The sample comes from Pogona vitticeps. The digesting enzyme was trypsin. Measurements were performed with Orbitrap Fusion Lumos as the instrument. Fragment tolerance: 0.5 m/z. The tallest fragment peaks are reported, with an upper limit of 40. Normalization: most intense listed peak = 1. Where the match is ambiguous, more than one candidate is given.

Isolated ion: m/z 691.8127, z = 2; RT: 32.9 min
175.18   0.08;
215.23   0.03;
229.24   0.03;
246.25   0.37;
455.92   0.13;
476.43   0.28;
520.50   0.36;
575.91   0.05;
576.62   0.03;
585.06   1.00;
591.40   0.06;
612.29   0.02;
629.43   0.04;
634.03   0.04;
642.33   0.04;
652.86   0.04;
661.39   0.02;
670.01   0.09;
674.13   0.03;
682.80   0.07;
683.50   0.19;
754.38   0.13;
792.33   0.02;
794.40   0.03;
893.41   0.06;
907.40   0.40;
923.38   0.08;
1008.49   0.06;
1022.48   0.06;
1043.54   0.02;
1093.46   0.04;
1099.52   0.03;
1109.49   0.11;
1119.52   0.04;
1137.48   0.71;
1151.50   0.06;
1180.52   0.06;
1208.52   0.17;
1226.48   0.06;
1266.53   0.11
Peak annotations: 585.06 [y(9)++] | 1137.48 [b(9)] | 907.40 [b(7)] | 246.25 [y(2)] | 520.50 [y(8)++] | 476.43 [y(4)] | 1208.52 [b(10)] | 455.92 [y(7)++] | 754.38 [y(6)] | 1109.49 [a(9)] | 1266.53 [y(10)-NH3] | 175.18 [y(1)] | 682.80 [precursor-H2O++] | 1022.48 [y(8)-NH3] | 893.41 [y(7)-NH3] | 1151.50 [y(9)-NH3] | 1180.52 [a(10)] | 591.40 [y(5)] | 1008.49 [b(8)] | 575.91 [y(9)-H2O++] | 629.43 [b(5)] | 1119.52 [b(9)-H2O] | 642.33 [y(10)++] | 215.23 [b(2)] | 229.24 [y(2)-NH3] | 612.29 [b(5)-NH3] | 792.33 [b(6)]
Proposed peptides:
1) VDEERYDTEAR, probability 99%
Modified residues: none
Calculated mass: 1381.6110 Da
Precursor mass error: -0.1 ppm
Matched intensity: 87%
Source protein: Troponin I, cardiac muscle (TNNI3, A0ABM5EI20)
Protein positions: 141-151
Species: Pogona vitticeps
Measured neutral mass: 1381.611 Da